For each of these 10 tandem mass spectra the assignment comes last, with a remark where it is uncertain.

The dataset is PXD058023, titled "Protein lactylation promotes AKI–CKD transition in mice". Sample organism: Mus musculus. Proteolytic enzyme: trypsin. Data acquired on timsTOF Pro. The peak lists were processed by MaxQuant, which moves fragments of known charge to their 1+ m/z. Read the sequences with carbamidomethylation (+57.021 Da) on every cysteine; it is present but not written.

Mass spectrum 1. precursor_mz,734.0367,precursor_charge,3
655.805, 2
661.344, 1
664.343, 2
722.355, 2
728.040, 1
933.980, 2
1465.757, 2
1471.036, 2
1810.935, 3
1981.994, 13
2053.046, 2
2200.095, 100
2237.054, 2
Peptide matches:
#1 FADGPDEVHQLTVAK(lac)MELK 0.25
#2 FADGPDEVHQLTVAKMELK(lac) 0.10
Peak assignments (best match): 655.805 -> b12^2+ | 728.040 -> prec-H2O^3+ | 933.980 -> y16^2+ | 1981.994 -> y17 | 2053.046 -> y18 | 2200.095 -> prec

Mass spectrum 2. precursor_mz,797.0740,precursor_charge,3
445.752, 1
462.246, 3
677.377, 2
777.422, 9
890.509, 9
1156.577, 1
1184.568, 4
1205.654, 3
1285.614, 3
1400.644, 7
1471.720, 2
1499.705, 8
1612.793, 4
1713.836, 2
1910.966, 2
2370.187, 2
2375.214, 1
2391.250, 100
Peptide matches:
#1 LQDQHVSYGGVTDVITK(hib)TWR 0.40
Peak assignments: 445.752 -> y6^2+ | 462.246 -> y3 | 777.422 -> y5 | 890.509 -> y6 | 1156.577 -> a11 | 1184.568 -> b11 | 1205.654 -> y9 | 1285.614 -> b12 | 1400.644 -> b13 | 1471.720 -> a14 | 1499.705 -> b14 | 1612.793 -> b15 | 1713.836 -> b16 | 1910.966 -> b17-NH3

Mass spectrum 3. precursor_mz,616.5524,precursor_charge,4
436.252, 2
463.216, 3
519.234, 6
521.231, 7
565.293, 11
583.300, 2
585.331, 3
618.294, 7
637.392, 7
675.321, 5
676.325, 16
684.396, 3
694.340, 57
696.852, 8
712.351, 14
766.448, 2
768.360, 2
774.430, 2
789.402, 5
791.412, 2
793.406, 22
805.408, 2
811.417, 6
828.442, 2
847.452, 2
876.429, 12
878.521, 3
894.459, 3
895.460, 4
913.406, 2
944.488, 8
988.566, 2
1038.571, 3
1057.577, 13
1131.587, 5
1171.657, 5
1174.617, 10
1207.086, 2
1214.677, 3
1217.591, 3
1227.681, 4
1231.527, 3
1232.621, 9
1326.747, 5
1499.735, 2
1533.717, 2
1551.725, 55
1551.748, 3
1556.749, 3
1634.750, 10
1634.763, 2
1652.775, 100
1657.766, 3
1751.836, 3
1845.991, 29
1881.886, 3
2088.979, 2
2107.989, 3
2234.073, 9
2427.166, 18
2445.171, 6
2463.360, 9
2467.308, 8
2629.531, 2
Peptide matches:
#1 EVKPEEVTCSEHCLQK(hib)YLK 0.35
Peak assignments: 436.252 -> b4-H2O | 565.293 -> b5-H2O | 583.300 -> b5 | 637.392 -> y4 | 694.340 -> b6-H2O | 712.351 -> b6 | 793.406 -> b7-H2O | 811.417 -> b7 | 876.429 -> y13^2+ | 878.521 -> y6 | 894.459 -> b8-H2O | 1038.571 -> y7 | 1533.717 -> y11-H2O | 1551.725 -> y11 | 1634.763 -> y12-H2O | 1652.775 -> y12 | 1751.836 -> y13 | 2088.979 -> y16-H2O

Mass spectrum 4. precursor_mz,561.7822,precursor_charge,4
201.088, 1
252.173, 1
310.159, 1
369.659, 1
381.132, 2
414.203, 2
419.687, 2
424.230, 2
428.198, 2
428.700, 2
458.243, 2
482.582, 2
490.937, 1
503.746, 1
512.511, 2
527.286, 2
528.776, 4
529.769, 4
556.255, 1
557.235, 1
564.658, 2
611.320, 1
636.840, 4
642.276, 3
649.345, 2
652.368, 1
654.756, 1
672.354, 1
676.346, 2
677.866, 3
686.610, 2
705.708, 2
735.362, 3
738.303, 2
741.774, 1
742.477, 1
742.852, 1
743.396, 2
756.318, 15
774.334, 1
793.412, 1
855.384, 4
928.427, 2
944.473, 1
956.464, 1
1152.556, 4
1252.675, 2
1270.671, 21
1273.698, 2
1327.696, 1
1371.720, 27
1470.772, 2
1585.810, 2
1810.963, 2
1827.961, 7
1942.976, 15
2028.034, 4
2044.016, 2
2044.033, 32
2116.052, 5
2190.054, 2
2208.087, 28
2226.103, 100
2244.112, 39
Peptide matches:
#1 EATDDKNVTK(hib)LAHEFFHR 0.90
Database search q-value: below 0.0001
Peak assignments: 201.088 -> b2 | 424.230 -> y9^3+ | 428.198 -> b8-H2O^2+ | 458.243 -> b12^3+ | 490.937 -> y11^3+ | 528.776 -> y8^2+ | 642.276 -> b6-H2O | 705.708 -> y17^3+ | 735.362 -> y5 | 756.318 -> b7-H2O | 774.334 -> b7 | 855.384 -> b8-H2O | 1252.675 -> y9-H2O | 1270.671 -> y9 | 1371.720 -> y10 | 1470.772 -> y11 | 1810.963 -> y14-NH3 | 1827.961 -> y14 | 1942.976 -> y15 | 2044.033 -> y16 | 2244.112 -> prec

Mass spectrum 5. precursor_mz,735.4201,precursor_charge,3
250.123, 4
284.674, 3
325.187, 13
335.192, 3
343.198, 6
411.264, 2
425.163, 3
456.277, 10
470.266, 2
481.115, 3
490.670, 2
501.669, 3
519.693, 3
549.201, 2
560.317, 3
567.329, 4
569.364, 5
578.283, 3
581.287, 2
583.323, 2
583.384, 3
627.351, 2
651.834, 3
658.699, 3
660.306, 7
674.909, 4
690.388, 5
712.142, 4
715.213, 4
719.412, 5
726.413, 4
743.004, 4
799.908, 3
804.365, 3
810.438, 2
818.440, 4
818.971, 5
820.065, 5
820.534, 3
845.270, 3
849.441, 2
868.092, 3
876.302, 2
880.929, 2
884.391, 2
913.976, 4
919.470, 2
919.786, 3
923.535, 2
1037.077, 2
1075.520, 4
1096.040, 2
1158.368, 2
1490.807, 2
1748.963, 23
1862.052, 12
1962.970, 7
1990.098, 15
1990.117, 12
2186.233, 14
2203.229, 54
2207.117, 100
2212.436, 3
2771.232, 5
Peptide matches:
#1 LTQIIQQK(hib)DLEIQALHAR 0.40
Peak assignments: 325.187 -> b3-H2O | 343.198 -> b3 | 456.277 -> b4 | 567.329 -> y5 | 569.364 -> b5 | 583.323 -> y10^2+ | 690.388 -> y11^2+ | 810.438 -> b13-H2O^2+ | 818.440 -> y13^2+ | 1037.077 -> y17-H2O^2+ | 1490.807 -> y12-NH3 | 1748.963 -> y14 | 1862.052 -> y15 | 1990.117 -> y16

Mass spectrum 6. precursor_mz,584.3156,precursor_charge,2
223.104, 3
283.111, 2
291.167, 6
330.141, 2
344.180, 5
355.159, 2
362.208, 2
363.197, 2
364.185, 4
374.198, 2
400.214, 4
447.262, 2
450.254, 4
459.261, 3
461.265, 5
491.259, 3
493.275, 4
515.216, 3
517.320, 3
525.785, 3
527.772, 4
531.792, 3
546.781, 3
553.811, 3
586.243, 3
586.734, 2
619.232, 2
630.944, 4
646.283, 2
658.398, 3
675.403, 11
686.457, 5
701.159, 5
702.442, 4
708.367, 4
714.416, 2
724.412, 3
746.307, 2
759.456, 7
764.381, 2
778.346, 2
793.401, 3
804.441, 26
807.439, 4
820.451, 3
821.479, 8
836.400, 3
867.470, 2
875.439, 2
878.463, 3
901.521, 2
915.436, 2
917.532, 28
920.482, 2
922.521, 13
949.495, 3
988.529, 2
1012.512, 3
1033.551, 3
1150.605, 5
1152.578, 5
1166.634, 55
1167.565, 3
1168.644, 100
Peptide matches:
#1 SYLEK(hib)VASGK 0.90
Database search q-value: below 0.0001
Peak assignments: 223.104 -> a2 | 291.167 -> y3 | 362.208 -> y4 | 364.185 -> b3 | 459.261 -> y8^2+ | 461.265 -> y5 | 531.792 -> y9-H2O^2+ | 675.403 -> y6 | 804.441 -> y7 | 917.532 -> y8

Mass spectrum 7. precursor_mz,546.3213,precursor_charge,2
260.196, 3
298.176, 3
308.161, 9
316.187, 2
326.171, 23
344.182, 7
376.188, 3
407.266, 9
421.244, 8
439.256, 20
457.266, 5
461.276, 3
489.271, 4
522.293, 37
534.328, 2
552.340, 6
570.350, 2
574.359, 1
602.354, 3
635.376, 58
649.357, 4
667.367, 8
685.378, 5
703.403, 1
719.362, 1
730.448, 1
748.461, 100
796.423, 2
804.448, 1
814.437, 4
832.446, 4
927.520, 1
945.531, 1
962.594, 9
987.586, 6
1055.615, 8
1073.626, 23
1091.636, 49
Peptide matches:
#1 EK(hib)LLDFIK 0.90
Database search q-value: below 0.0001
Peak assignments: 260.196 -> y2 | 316.187 -> a2 | 326.171 -> b2-H2O | 344.182 -> b2 | 376.188 -> int LDF | 407.266 -> y3 | 439.256 -> b3-H2O | 457.266 -> b3 | 489.271 -> int LLDF | 522.293 -> y4 | 552.340 -> b4-H2O | 570.350 -> b4 | 635.376 -> y5 | 667.367 -> b5-H2O | 685.378 -> b5 | 730.448 -> y6-H2O | 748.461 -> y6 | 804.448 -> a6 | 814.437 -> b6-H2O | 832.446 -> b6 | 927.520 -> b7-H2O | 945.531 -> b7 | 962.594 -> y7 | 1091.636 -> prec

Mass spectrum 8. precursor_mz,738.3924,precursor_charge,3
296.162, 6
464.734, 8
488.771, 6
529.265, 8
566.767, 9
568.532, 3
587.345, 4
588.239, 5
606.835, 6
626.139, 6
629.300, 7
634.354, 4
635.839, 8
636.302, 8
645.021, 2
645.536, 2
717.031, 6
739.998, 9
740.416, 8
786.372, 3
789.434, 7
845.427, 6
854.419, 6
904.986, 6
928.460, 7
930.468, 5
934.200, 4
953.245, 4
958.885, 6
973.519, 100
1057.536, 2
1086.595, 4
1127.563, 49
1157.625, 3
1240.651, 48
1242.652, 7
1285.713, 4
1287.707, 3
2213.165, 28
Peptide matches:
#1 RAGEQSWIQALPSVAK(hib)EEK 0.35
Peak assignments: 464.734 -> b8^2+ | 629.300 -> b6 | 634.354 -> y11-H2O^2+ | 789.434 -> y6 | 904.986 -> b16^2+ | 928.460 -> b8 | 973.519 -> y8 | 1086.595 -> y9 | 1127.563 -> b10 | 1157.625 -> y10 | 1240.651 -> b11 | 1285.713 -> y11 | 2213.165 -> prec

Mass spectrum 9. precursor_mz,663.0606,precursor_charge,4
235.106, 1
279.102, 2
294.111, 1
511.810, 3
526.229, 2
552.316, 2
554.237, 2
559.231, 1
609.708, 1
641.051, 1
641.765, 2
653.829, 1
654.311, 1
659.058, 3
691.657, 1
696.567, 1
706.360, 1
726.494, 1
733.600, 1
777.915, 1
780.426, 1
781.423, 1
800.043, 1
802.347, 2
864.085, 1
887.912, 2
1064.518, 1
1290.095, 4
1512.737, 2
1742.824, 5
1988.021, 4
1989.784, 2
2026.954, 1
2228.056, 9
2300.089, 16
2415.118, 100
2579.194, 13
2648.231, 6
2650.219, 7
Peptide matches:
#1 AYDATTHFETTCDDIKDIYK(hib)R 0.40
Peak assignments: 235.106 -> b2 | 552.316 -> y3 | 780.426 -> y5 | 1064.518 -> y16^2+ | 1512.737 -> y11 | 1742.824 -> y13 | 2026.954 -> y15 | 2300.089 -> y18 | 2415.118 -> y19

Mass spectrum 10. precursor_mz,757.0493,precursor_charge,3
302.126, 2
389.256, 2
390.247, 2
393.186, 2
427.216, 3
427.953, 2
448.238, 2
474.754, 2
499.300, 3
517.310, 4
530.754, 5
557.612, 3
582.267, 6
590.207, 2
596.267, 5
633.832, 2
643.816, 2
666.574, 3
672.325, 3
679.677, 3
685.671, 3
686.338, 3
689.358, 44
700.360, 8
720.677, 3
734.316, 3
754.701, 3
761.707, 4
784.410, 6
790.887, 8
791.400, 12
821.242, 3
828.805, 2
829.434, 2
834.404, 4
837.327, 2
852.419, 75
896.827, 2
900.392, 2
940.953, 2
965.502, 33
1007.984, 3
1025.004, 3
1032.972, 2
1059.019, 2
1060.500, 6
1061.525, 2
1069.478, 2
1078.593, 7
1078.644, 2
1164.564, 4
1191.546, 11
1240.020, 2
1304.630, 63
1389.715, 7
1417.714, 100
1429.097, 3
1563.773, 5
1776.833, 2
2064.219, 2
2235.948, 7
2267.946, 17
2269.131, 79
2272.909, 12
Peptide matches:
#1 ITFRPDSADGMLLYN(deam)GQK(hib)R 0.40
Peak assignments: 389.256 -> y2 | 499.300 -> y3-H2O | 517.310 -> y3 | 530.754 -> b10^2+ | 596.267 -> b11^2+ | 633.832 -> y10^2+ | 643.816 -> b12-H2O^2+ | 672.325 -> y5-NH3 | 685.671 -> y17^3+ | 689.358 -> y5 | 700.360 -> b13-H2O^2+ | 790.887 -> b14^2+ | 852.419 -> y6 | 940.953 -> b17^2+ | 965.502 -> y7 | 1060.500 -> b10 | 1078.593 -> y8 | 1191.546 -> b11 | 1304.630 -> b12 | 1389.715 -> a13 | 1417.714 -> b13 | 1563.773 -> b14-NH3 | 2269.131 -> prec